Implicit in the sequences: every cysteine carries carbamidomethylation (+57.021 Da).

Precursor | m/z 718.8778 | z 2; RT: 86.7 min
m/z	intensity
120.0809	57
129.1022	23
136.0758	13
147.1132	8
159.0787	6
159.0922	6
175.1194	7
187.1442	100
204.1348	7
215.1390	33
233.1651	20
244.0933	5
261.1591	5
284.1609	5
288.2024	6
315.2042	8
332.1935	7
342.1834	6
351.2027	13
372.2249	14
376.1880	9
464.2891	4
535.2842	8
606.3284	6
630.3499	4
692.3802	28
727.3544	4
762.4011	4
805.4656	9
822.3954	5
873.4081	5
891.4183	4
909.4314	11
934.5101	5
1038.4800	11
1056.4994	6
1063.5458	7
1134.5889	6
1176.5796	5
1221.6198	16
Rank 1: FIDWIDTTIKAN
Probability correct: 0.90
Not ruled out: none
PTMs: none
Chemical formula: C67H101N15O20
Monoisotopic mass: 1435.7347 Da
Mass error: +4.4 ppm
Matched intensity: 25%
Protein match: Plasminogen (plg, A0A8C4EPU0)
Residues: 809-820
Species: Dicentrarchus labrax
Precursor neutral mass: 1435.741 Da
Order taken from the database: F1-I2, W4-I5, D6-T7, T8-I9, K10-N12
Fragment ions:
120.0809 immonium F
233.1651 a2
376.1880 b3
332.1935 y3
159.0922 immonium W
261.1591 b2
873.4081 b7-18
1176.5796 y10
762.4011 y7
891.4183 b7
630.3499 y6-17

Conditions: This sample is of Dicentrarchus labrax origin. The sample: material: blood serum. Digestion protease: trypsin. Tandem mass spectra were obtained on Orbitrap Exploris 480.